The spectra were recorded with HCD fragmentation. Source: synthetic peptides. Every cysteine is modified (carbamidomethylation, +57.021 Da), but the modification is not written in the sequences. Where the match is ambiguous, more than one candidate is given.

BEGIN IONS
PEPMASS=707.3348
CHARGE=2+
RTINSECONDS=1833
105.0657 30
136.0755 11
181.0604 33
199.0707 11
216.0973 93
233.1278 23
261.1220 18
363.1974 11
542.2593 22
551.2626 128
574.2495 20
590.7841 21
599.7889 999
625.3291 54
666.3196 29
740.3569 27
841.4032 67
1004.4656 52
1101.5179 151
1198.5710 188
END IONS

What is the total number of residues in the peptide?
The peptide is 12 residues long.

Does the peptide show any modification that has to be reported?
No reportable modification.

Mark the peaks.
136.0755 is Imm-Y | 199.0707 is b2-NH3 | 216.0973 is b2 | 233.1278 is int. PY-CO | 261.1220 is int. PY | 363.1974 is y3 | 542.2593 is y9-H2O^2 | 551.2626 is y9^2 | 574.2495 is int. PPYTD | 590.7841 is y10-H2O^2 | 599.7889 is y10^2 | 625.3291 is y5 | 740.3569 is y6 | 841.4032 is y7 | 1004.4656 is y8 | 1101.5179 is y9 | 1198.5710 is y10

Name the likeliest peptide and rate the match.
SQPPYTDYVSTR (high)

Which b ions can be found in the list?
b2.

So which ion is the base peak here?
The annotation at m/z 599.7889 is y10^2, which stands for the last 10 residues (PPYTDYVSTR), charge 2+.

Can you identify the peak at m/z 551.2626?
m/z 551.2626 corresponds to y9^2, i.e. the last 9 residues (PYTDYVSTR), charge 2+.

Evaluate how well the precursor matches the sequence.
Theoretical m/z = 707.3359, thus error = -1.5 ppm.